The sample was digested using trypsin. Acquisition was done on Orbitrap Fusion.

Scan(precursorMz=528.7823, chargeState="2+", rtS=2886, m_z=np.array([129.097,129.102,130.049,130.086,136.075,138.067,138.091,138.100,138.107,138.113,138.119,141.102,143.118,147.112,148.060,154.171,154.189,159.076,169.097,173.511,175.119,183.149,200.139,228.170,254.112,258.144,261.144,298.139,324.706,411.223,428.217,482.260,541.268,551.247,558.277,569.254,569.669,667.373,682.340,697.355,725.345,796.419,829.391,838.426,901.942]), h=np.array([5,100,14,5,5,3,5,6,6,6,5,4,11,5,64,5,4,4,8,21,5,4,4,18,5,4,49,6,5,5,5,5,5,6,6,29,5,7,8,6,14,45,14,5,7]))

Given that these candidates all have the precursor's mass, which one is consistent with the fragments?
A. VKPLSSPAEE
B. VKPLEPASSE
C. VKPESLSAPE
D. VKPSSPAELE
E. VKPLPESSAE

VKPSSPAELE, option D.

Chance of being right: 99%
Peak identities: 130.049 = y1-H2O | 148.060 = y1 | 228.170 = b2 | 261.144 = y2 | 298.139 = int. PAE | 411.223 = int. PAEL | 482.260 = b5-NH3 | 558.277 = y5 | 569.254 = int. PSSPAE | 667.373 = b7 | 796.419 = b8 | 829.391 = y8